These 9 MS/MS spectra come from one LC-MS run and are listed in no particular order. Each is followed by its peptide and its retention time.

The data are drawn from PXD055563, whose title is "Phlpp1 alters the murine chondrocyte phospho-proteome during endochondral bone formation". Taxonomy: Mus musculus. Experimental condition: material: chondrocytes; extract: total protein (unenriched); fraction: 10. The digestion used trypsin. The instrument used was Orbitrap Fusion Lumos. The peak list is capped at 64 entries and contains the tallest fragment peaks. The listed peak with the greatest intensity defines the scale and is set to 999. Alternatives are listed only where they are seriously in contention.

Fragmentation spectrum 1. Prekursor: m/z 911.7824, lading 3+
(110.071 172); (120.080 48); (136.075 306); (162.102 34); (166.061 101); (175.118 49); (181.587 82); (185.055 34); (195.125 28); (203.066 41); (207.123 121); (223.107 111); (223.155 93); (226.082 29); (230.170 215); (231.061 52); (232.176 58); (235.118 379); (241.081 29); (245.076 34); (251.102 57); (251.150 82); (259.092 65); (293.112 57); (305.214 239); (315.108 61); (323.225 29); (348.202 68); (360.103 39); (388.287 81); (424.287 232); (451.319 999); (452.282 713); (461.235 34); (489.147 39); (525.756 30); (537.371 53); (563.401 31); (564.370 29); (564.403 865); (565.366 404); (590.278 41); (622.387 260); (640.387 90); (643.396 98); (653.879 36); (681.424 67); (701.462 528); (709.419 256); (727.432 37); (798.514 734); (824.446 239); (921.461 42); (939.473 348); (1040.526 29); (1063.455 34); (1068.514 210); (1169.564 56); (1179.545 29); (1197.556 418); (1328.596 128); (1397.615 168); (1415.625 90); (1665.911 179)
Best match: [TMTpro]-FLGSN[Deamidated]DEEMSYENNPHIK[TMTpro] - 99%
Peak annotations:
(110.071 172) (immonium H); (120.080 48) (immonium F); (136.075 306) (immonium Y); (162.102 34) (?); (166.061 101) (?); (175.118 49) (?); (181.587 82) (?); (185.055 34) (internal SN[Deamidated]-H2O); (195.125 28) (?); (203.066 41) (internal SN[Deamidated]); (207.123 121) (internal PH-CO); (223.107 111) (internal SY-CO); (223.155 93) (internal HI-CO); (226.082 29) (?); (230.170 215) (?); (231.061 52) (internal N[Deamidated]D); (232.176 58) (?); (235.118 379) (internal PH); (241.081 29) (internal EE-H2O); (245.076 34) (internal DE); (251.102 57) (internal SY); (251.150 82) (internal HI); (259.092 65) (internal EE); (293.112 57) (internal YE); (305.214 239) (cleaved tag); (315.108 61) (?); (323.225 29) (?); (348.202 68) (internal PHI); (360.103 39) (internal N[Deamidated]DE); (388.287 81) (?); (424.287 232) (a1); (451.319 999) (y1); (452.282 713) (b1); (461.235 34) (?); (489.147 39) (internal N[Deamidated]DEE); (525.756 30) (?); (537.371 53) (a2); (563.401 31) (?); (564.370 29) (?); (564.403 865) (y2); (565.366 404) (b2); (590.278 41) (?); (622.387 260) (b3); (640.387 90) (?); (643.396 98) (?); (653.879 36) (?); (681.424 67) (a4); (701.462 528) (y3); (709.419 256) (b4); (727.432 37) (?); (798.514 734) (y4); (824.446 239) (b5); (921.461 42) (b6-H2O); (939.473 348) (b6); (1040.526 29) (a7); (1063.455 34) (?); (1068.514 210) (b7); (1169.564 56) (a8); (1179.545 29) (b8-H2O); (1197.556 418) (b8); (1328.596 128) (b9); (1397.615 168) (b10-H2O); (1415.625 90) (b10); (1665.911 179) (?)
Eluted at 81.8 min

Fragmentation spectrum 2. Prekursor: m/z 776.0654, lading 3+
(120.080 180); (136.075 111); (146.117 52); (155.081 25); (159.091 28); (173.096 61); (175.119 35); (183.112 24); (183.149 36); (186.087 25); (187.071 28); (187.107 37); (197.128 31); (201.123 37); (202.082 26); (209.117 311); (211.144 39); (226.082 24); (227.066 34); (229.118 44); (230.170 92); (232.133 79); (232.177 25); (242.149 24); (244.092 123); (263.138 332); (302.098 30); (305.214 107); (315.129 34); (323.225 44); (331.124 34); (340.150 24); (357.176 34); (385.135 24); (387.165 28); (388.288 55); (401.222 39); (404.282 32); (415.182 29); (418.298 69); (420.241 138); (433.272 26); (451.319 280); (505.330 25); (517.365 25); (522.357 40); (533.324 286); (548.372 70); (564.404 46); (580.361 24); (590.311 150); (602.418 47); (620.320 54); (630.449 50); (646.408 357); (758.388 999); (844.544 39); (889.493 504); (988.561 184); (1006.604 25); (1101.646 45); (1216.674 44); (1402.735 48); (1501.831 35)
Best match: [TMTpro]-DILQDVLDADLSNEAFPF - 99%
Peak annotations:
(120.080 180) (immonium F); (136.075 111) (?); (146.117 52) (?); (155.081 25) (?); (159.091 28) (?); (173.096 61) (?); (175.119 35) (?); (183.112 24) (?); (183.149 36) (?); (186.087 25) (?); (187.071 28) (?); (187.107 37) (?); (197.128 31) (?); (201.123 37) (?); (202.082 26) (?); (209.117 311) (?); (211.144 39) (?); (226.082 24) (?); (227.066 34) (?); (229.118 44) (?); (230.170 92) (?); (232.133 79) (?); (232.177 25) (?); (242.149 24) (?); (244.092 123) (?); (263.138 332) (y2); (302.098 30) (internal DAD); (305.214 107) (cleaved tag); (315.129 34) (internal NEA); (323.225 44) (?); (331.124 34) (internal SNE); (340.150 24) (?); (357.176 34) (internal LQD); (385.135 24) (?); (387.165 28) (?); (388.288 55) (?); (401.222 39) (?); (404.282 32) (?); (415.182 29) (internal LDAD); (418.298 69) (?); (420.241 138) (b1); (433.272 26) (?); (451.319 280) (?); (505.330 25) (a2); (517.365 25) (?); (522.357 40) (?); (533.324 286) (b2); (548.372 70) (?); (564.404 46) (?); (580.361 24) (?); (590.311 150) (?); (602.418 47) (?); (620.320 54) (?); (630.449 50) (?); (646.408 357) (b3); (758.388 999) (?); (844.544 39) (?); (889.493 504) (b5); (988.561 184) (b6); (1006.604 25) (?); (1101.646 45) (b7); (1216.674 44) (b8); (1402.735 48) (b10); (1501.831 35) (?)
Eluted at 134.1 min

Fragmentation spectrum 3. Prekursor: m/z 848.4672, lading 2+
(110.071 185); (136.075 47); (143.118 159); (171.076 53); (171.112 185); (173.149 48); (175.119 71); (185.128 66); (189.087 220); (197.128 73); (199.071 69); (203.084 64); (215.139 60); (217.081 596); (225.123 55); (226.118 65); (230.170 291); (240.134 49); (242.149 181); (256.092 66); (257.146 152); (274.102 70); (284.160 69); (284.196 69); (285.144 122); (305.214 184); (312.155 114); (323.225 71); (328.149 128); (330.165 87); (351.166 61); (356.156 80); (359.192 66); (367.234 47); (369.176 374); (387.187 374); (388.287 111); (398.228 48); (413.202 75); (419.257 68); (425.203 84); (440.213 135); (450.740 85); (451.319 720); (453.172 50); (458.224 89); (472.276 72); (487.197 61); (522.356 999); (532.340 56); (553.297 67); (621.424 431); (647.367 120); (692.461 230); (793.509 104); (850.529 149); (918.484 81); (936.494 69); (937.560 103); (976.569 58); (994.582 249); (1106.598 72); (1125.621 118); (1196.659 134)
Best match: SEIGIAMGSGTAVAK[TMTpro] - 99%
Peak annotations:
(110.071 185) (?); (136.075 47) (?); (143.118 159) (internal IG-CO); (171.076 53) (?); (171.112 185) (internal IG); (173.149 48) (?); (175.119 71) (?); (185.128 66) (internal IA); (189.087 220) (a2); (197.128 73) (?); (199.071 69) (b2-H2O); (203.084 64) (internal AM); (215.139 60) (?); (217.081 596) (b2); (225.123 55) (?); (226.118 65) (?); (230.170 291) (?); (240.134 49) (?); (242.149 181) (internal GIA); (256.092 66) (?); (257.146 152) (?); (274.102 70) (?); (284.160 69) (?); (284.196 69) (internal IGI); (285.144 122) (?); (305.214 184) (cleaved tag); (312.155 114) (b3-H2O); (323.225 71) (?); (328.149 128) (?); (330.165 87) (b3); (351.166 61) (?); (356.156 80) (?); (359.192 66) (a4); (367.234 47) (?); (369.176 374) (b4-H2O); (387.187 374) (b4); (388.287 111) (?); (398.228 48) (?); (413.202 75) (?); (419.257 68) (?); (425.203 84) (?); (440.213 135) (?); (450.740 85) (?); (451.319 720) (y1); (453.172 50) (?); (458.224 89) (?); (472.276 72) (?); (487.197 61) (?); (522.356 999) (y2); (532.340 56) (?); (553.297 67) (b6-H2O); (621.424 431) (y3); (647.367 120) (?); (692.461 230) (y4); (793.509 104) (y5); (850.529 149) (y6); (918.484 81) (?); (936.494 69) (?); (937.560 103) (y7); (976.569 58) (y8-H2O); (994.582 249) (y8); (1106.598 72) (?); (1125.621 118) (y9); (1196.659 134) (y10)
Eluted at 72.7 min

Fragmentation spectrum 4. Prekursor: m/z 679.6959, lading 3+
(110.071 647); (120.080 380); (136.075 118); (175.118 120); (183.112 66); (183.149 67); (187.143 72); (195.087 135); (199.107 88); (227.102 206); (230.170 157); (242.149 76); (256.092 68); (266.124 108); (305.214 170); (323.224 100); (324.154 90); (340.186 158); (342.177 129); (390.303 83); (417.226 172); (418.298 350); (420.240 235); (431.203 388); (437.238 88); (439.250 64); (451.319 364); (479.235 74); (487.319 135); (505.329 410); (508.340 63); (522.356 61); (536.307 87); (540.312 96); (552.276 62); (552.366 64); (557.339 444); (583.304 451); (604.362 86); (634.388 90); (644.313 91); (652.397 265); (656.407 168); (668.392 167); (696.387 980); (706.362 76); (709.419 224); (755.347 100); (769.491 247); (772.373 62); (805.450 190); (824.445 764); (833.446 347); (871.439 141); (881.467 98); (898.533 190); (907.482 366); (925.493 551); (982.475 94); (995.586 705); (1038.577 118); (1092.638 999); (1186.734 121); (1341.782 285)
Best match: [TMTpro]-LSFGDTLQVQNVHGAF - 99%
Peak annotations:
(110.071 647) (immonium H); (120.080 380) (immonium F); (136.075 118) (?); (175.118 120) (?); (183.112 66) (?); (183.149 67) (?); (187.143 72) (?); (195.087 135) (?); (199.107 88) (?); (227.102 206) (?); (230.170 157) (?); (242.149 76) (?); (256.092 68) (?); (266.124 108) (internal HGA); (305.214 170) (cleaved tag); (323.224 100) (?); (324.154 90) (?); (340.186 158) (?); (342.177 129) (internal VQN); (390.303 83) (a1); (417.226 172) (?); (418.298 350) (b1); (420.240 235) (?); (431.203 388) (y4); (437.238 88) (?); (439.250 64) (?); (451.319 364) (?); (479.235 74) (internal QNVH); (487.319 135) (b2-H2O); (505.329 410) (b2); (508.340 63) (?); (522.356 61) (?); (536.307 87) (?); (540.312 96) (?); (552.276 62) (?); (552.366 64) (?); (557.339 444) (?); (583.304 451) (?); (604.362 86) (?); (634.388 90) (b3-H2O); (644.313 91) (y6); (652.397 265) (b3); (656.407 168) (?); (668.392 167) (?); (696.387 980) (?); (706.362 76) (?); (709.419 224) (b4); (755.347 100) (y7-NH3); (769.491 247) (?); (772.373 62) (y7); (805.450 190) (?); (824.445 764) (b5); (833.446 347) (?); (871.439 141) (y8); (881.467 98) (?); (898.533 190) (?); (907.482 366) (b6-H2O); (925.493 551) (b6); (982.475 94) (y9-NH3); (995.586 705) (?); (1038.577 118) (b7); (1092.638 999) (?); (1186.734 121) (?); (1341.782 285) (?)
Eluted at 104.3 min

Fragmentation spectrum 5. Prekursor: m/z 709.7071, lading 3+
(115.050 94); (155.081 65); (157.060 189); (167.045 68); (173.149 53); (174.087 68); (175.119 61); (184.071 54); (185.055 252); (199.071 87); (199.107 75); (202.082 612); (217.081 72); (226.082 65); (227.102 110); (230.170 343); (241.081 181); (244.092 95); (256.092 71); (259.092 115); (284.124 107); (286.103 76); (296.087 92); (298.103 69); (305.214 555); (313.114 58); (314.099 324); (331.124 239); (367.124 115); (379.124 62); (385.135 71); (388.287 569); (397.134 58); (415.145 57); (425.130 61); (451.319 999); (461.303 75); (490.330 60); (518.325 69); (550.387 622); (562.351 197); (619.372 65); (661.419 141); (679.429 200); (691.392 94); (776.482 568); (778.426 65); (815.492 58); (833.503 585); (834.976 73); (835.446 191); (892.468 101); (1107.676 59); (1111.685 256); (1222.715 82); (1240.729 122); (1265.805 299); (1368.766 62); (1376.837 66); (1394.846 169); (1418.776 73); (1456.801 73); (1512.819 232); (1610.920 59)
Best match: SNEEGSEEK[TMTpro]GPEVK[TMTpro] - 99%
Peak annotations:
(115.050 94) (?); (155.081 65) (internal GP); (157.060 189) (?); (167.045 68) (?); (173.149 53) (?); (174.087 68) (a2); (175.119 61) (?); (184.071 54) (b2-H2O); (185.055 252) (b2-NH3); (199.071 87) (internal SE-H2O); (199.107 75) (internal PE-CO); (202.082 612) (b2); (217.081 72) (internal SE); (226.082 65) (internal NE-H2O); (227.102 110) (internal PE); (230.170 343) (?); (241.081 181) (internal EE-H2O); (244.092 95) (internal NE); (256.092 71) (?); (259.092 115) (internal EE); (284.124 107) (internal GPE); (286.103 76) (?); (296.087 92) (?); (298.103 69) (?); (305.214 555) (cleaved tag); (313.114 58) (b3-H2O); (314.099 324) (b3-NH3); (331.124 239) (b3); (367.124 115) (?); (379.124 62) (?); (385.135 71) (?); (388.287 569) (?); (397.134 58) (?); (415.145 57) (?); (425.130 61) (?); (451.319 999) (y1); (461.303 75) (?); (490.330 60) (internal K[TMTpro]G); (518.325 69) (?); (550.387 622) (y2); (562.351 197) (internal EK[TMTpro]); (619.372 65) (internal EK[TMTpro]G); (661.419 141) (y3-H2O); (679.429 200) (y3); (691.392 94) (internal EEK[TMTpro]); (776.482 568) (y4); (778.426 65) (internal SEEK[TMTpro]); (815.492 58) (y5-H2O); (833.503 585) (y5); (834.976 73) (?); (835.446 191) (?); (892.468 101) (?); (1107.676 59) (?); (1111.685 256) (?); (1222.715 82) (?); (1240.729 122) (?); (1265.805 299) (y6); (1368.766 62) (?); (1376.837 66) (y7-H2O); (1394.846 169) (y7); (1418.776 73) (?); (1456.801 73) (?); (1512.819 232) (?); (1610.920 59) (y9)
Eluted at 41.7 min

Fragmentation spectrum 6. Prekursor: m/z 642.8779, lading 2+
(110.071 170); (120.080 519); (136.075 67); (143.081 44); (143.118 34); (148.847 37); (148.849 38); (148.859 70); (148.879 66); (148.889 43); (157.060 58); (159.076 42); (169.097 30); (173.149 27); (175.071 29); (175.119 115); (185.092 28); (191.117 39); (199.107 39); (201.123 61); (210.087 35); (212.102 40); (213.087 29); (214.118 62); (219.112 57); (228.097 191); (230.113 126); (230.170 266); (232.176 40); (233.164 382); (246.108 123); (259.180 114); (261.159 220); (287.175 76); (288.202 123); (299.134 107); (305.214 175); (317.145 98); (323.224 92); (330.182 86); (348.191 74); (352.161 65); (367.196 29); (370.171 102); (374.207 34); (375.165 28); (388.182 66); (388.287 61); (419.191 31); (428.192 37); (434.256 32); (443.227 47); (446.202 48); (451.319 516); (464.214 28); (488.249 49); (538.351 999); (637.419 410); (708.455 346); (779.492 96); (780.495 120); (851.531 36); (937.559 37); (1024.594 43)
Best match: FLSSAAAVSK[TMTpro] - 99%
Peak annotations:
(110.071 170) (?); (120.080 519) (immonium F); (136.075 67) (?); (143.081 44) (internal AA); (143.118 34) (?); (148.847 37) (?); (148.849 38) (?); (148.859 70) (?); (148.879 66) (?); (148.889 43) (?); (157.060 58) (internal SS-H2O); (159.076 42) (internal SA); (169.097 30) (?); (173.149 27) (?); (175.071 29) (internal SS); (175.119 115) (?); (185.092 28) (?); (191.117 39) (?); (199.107 39) (?); (201.123 61) (internal LS); (210.087 35) (?); (212.102 40) (internal SAA-H2O); (213.087 29) (?); (214.118 62) (internal AAA); (219.112 57) (?); (228.097 191) (internal SSA-H2O); (230.113 126) (internal SAA); (230.170 266) (?); (232.176 40) (?); (233.164 382) (a2); (246.108 123) (internal SSA); (259.180 114) (?); (261.159 220) (b2); (287.175 76) (?); (288.202 123) (?); (299.134 107) (?); (305.214 175) (cleaved tag); (317.145 98) (internal SSAA); (323.224 92) (?); (330.182 86) (b3-H2O); (348.191 74) (b3); (352.161 65) (?); (367.196 29) (?); (370.171 102) (?); (374.207 34) (?); (375.165 28) (?); (388.182 66) (?); (388.287 61) (?); (419.191 31) (?); (428.192 37) (?); (434.256 32) (?); (443.227 47) (?); (446.202 48) (?); (451.319 516) (y1); (464.214 28) (?); (488.249 49) (b5-H2O); (538.351 999) (y2); (637.419 410) (y3); (708.455 346) (y4); (779.492 96) (y5); (780.495 120) (?); (851.531 36) (?); (937.559 37) (y7); (1024.594 43) (y8)
Eluted at 57.7 min

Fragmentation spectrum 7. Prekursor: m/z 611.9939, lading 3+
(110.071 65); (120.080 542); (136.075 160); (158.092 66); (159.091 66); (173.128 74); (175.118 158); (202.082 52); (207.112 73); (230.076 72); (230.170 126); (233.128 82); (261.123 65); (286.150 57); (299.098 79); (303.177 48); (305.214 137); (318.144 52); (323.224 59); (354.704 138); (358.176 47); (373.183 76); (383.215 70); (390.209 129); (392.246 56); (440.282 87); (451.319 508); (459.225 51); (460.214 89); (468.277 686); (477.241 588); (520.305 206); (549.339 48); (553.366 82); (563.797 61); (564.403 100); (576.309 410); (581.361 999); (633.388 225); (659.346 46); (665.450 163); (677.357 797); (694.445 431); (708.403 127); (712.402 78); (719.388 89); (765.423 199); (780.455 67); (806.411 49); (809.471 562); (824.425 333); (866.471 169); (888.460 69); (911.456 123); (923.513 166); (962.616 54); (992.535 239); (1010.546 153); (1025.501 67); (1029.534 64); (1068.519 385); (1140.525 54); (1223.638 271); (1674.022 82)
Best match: [TMTpro]-YLIDNSFTVSSGAR - 99%
Peak annotations:
(110.071 65) (?); (120.080 542) (immonium F); (136.075 160) (immonium Y); (158.092 66) (y1-NH3); (159.091 66) (?); (173.128 74) (?); (175.118 158) (y1); (202.082 52) (internal NS); (207.112 73) (?); (230.076 72) (internal DN); (230.170 126) (?); (233.128 82) (?); (261.123 65) (?); (286.150 57) (y3-NH3); (299.098 79) (?); (303.177 48) (y3); (305.214 137) (cleaved tag); (318.144 52) (?); (323.224 59) (?); (354.704 138) (?); (358.176 47) (?); (373.183 76) (y4-NH3); (383.215 70) (?); (390.209 129) (y4); (392.246 56) (?); (440.282 87) (a1); (451.319 508) (?); (459.225 51) (?); (460.214 89) (y5-NH3); (468.277 686) (b1); (477.241 588) (y5); (520.305 206) (?); (549.339 48) (?); (553.366 82) (a2); (563.797 61) (?); (564.403 100) (?); (576.309 410) (y6); (581.361 999) (b2); (633.388 225) (?); (659.346 46) (y7-H2O); (665.450 163) (?); (677.357 797) (y7); (694.445 431) (b3); (708.403 127) (?); (712.402 78) (?); (719.388 89) (?); (765.423 199) (?); (780.455 67) (?); (806.411 49) (y8-H2O); (809.471 562) (b4); (824.425 333) (y8); (866.471 169) (?); (888.460 69) (?); (911.456 123) (y9); (923.513 166) (b5); (962.616 54) (?); (992.535 239) (b6-H2O); (1010.546 153) (b6); (1025.501 67) (y10); (1029.534 64) (?); (1068.519 385) (?); (1140.525 54) (y11); (1223.638 271) (?); (1674.022 82) (?)
Eluted at 88.8 min

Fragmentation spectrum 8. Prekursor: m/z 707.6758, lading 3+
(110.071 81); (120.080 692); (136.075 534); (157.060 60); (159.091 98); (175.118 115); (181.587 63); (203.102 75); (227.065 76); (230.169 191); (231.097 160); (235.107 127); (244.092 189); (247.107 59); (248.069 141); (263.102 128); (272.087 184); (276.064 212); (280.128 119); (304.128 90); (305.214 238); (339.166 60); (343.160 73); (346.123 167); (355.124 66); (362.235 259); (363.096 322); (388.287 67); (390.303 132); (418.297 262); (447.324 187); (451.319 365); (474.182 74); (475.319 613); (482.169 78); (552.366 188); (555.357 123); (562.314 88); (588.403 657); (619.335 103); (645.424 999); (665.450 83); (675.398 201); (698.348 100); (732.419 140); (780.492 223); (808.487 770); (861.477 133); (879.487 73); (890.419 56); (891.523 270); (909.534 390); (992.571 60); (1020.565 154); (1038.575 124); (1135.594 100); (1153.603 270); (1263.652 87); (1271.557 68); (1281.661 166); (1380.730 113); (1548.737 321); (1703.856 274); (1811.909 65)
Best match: [TMTpro]-GILGYTEDQVVSC[Carbamidomethyl]DFN - 99%
Peak annotations:
(110.071 81) (?); (120.080 692) (immonium F); (136.075 534) (immonium Y); (157.060 60) (?); (159.091 98) (?); (175.118 115) (?); (181.587 63) (?); (203.102 75) (internal TE-CO); (227.065 76) (?); (230.169 191) (?); (231.097 160) (internal TE); (235.107 127) (?); (244.092 189) (internal DQ); (247.107 59) (?); (248.069 141) (internal SC[Carbamidomethyl]); (263.102 128) (y2-NH3); (272.087 184) (?); (276.064 212) (internal C[Carbamidomethyl]D); (280.128 119) (y2); (304.128 90) (?); (305.214 238) (cleaved tag); (339.166 60) (?); (343.160 73) (internal DQV); (346.123 167) (internal TED); (355.124 66) (?); (362.235 259) (b1); (363.096 322) (internal SC[Carbamidomethyl]D); (388.287 67) (?); (390.303 132) (?); (418.297 262) (?); (447.324 187) (a2); (451.319 365) (?); (474.182 74) (internal TEDQ); (475.319 613) (b2); (482.169 78) (?); (552.366 188) (?); (555.357 123) (?); (562.314 88) (?); (588.403 657) (b3); (619.335 103) (?); (645.424 999) (b4); (665.450 83) (?); (675.398 201) (?); (698.348 100) (?); (732.419 140) (?); (780.492 223) (a5); (808.487 770) (b5); (861.477 133) (?); (879.487 73) (?); (890.419 56) (?); (891.523 270) (b6-H2O); (909.534 390) (b6); (992.571 60) (?); (1020.565 154) (b7-H2O); (1038.575 124) (b7); (1135.594 100) (b8-H2O); (1153.603 270) (b8); (1263.652 87) (b9-H2O); (1271.557 68) (?); (1281.661 166) (b9); (1380.730 113) (b10); (1548.737 321) (?); (1703.856 274) (?); (1811.909 65) (?)
Eluted at 105.2 min

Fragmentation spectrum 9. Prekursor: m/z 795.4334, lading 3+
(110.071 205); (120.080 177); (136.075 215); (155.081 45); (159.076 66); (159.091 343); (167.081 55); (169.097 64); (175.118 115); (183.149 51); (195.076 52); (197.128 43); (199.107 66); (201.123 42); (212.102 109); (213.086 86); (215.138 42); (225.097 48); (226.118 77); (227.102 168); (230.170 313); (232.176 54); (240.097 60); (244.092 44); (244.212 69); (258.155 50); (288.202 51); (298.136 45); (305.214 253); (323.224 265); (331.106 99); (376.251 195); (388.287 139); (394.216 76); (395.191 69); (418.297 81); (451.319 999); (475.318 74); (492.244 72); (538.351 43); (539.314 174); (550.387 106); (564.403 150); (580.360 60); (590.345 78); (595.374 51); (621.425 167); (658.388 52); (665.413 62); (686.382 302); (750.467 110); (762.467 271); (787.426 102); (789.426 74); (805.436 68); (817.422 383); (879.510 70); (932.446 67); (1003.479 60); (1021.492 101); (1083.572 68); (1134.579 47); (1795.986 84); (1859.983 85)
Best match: [TMTpro]-AYFMPASPNPELPDVK[TMTpro] - 99%
Peak annotations:
(110.071 205) (?); (120.080 177) (immonium F); (136.075 215) (immonium Y); (155.081 45) (?); (159.076 66) (?); (159.091 343) (?); (167.081 55) (?); (169.097 64) (?); (175.118 115) (?); (183.149 51) (?); (195.076 52) (?); (197.128 43) (?); (199.107 66) (?); (201.123 42) (?); (212.102 109) (?); (213.086 86) (?); (215.138 42) (?); (225.097 48) (?); (226.118 77) (?); (227.102 168) (?); (230.170 313) (?); (232.176 54) (?); (240.097 60) (?); (244.092 44) (?); (244.212 69) (?); (258.155 50) (?); (288.202 51) (?); (298.136 45) (?); (305.214 253) (cleaved tag); (323.224 265) (?); (331.106 99) (?); (376.251 195) (b1); (388.287 139) (?); (394.216 76) (?); (395.191 69) (?); (418.297 81) (?); (451.319 999) (y1); (475.318 74) (?); (492.244 72) (?); (538.351 43) (?); (539.314 174) (b2); (550.387 106) (y2); (564.403 150) (?); (580.360 60) (?); (590.345 78) (?); (595.374 51) (?); (621.425 167) (?); (658.388 52) (a3); (665.413 62) (y3); (686.382 302) (b3); (750.467 110) (?); (762.467 271) (y4); (787.426 102) (?); (789.426 74) (p-H2O^3); (805.436 68) (?); (817.422 383) (b4); (879.510 70) (?); (932.446 67) (?); (1003.479 60) (?); (1021.492 101) (?); (1083.572 68) (?); (1134.579 47) (?); (1795.986 84) (?); (1859.983 85) (?)
Eluted at 101.6 min